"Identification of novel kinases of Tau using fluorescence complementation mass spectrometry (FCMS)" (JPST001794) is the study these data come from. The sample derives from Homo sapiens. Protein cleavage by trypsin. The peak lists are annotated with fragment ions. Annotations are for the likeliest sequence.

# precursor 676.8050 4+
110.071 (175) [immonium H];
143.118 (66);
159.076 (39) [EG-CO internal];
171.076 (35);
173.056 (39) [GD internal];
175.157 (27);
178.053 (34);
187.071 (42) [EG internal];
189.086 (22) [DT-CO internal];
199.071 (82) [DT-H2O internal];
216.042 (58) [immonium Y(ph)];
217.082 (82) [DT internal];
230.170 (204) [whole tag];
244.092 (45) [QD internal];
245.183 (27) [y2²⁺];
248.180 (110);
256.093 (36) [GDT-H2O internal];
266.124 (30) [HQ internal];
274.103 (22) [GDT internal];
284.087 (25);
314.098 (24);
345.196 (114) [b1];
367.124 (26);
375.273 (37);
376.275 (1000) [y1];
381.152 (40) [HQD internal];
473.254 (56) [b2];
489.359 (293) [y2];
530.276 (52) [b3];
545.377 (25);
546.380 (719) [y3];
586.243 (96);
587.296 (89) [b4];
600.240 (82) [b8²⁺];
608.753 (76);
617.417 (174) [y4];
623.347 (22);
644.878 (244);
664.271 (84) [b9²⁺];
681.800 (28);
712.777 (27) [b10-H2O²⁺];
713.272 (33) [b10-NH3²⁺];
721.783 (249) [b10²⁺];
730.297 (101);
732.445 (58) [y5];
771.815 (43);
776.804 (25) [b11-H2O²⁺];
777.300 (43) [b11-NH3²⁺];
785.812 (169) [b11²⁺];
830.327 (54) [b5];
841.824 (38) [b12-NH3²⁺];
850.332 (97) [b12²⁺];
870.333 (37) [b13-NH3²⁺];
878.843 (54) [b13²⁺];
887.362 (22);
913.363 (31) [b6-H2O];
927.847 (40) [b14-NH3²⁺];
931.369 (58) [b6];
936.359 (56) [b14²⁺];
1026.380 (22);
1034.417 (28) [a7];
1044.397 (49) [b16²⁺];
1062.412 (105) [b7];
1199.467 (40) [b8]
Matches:
* (tmt)-DQGGY(ph)TMHQDQEGDTDAGLK(tmt) - 99%
Modified residues: a TMT 6/10/11-plex tag on the N-terminus, phosphorylation on Y5 and a TMT 6/10/11-plex tag on K20; Chemical formula: C103[13C]8H173N28[15N]2O44PS; Monoisotopic mass: 2703.1889 Da; Matched intensity: 82%; Bonds covered: 19 of 19; Protein: Microtubule-associated protein tau (MAPT, P10636); Taxon: Homo sapiens; Stretches of unproven order: none